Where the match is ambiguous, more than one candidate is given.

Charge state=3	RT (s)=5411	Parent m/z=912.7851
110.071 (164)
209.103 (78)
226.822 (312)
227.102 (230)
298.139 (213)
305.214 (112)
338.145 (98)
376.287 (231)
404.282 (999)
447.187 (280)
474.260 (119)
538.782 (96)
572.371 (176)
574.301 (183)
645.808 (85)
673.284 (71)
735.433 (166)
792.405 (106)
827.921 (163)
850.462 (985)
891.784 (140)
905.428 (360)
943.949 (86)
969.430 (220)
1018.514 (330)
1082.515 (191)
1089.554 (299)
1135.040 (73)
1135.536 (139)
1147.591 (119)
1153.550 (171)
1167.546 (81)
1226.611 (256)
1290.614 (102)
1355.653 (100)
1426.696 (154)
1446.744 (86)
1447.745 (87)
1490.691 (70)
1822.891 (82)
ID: (tmtpro)-VPAYDPEAVAEHAIGMM(ox)MTLNR (long shot, 35%); or (tmtpro)-VPAYDPEAVAEHAIGMMM(ox)TLNR (long shot, 35%); or (tmtpro)-VPAYDPEAVAEHAIGM(ox)MMTLNR (long shot, 20%)
Too few site-determining ions to place the modification firmly.
Precursor neutral mass: 2735.333 Da
Peak assignments for the first candidate: 110.07 -> imm H; 209.10 -> HA internal; 227.10 -> PE internal; 298.14 -> PEA internal; 305.21 -> whole tag; 338.15 -> AEH internal; 376.29 -> a1; 404.28 -> b1; 447.19 -> PAYD internal; 572.37 -> b3; 645.81 -> y11 2+; 673.28 -> PAYDPE internal; 735.43 -> b4; 792.41 -> b12 2+; 827.92 -> b13 2+; 850.46 -> b5; 905.43 -> y8-CH4SO; 943.95 -> y17 2+; 969.43 -> y8; 1018.51 -> y9-CH4SO; 1082.52 -> y9; 1089.55 -> y10-CH4SO; 1135.54 -> y10-H2O; 1147.59 -> b8; 1153.55 -> y10; 1226.61 -> y11-CH4SO; 1290.61 -> y11; 1355.65 -> y12-CH4SO; 1426.70 -> y13-CH4SO; 1446.74 -> b11; 1447.75 -> b11 M+1; 1490.69 -> y13; 1822.89 -> y17-CH4SO

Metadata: Proteins were proteolysed with trypsin. For these measurements the instrument was Orbitrap Fusion Lumos.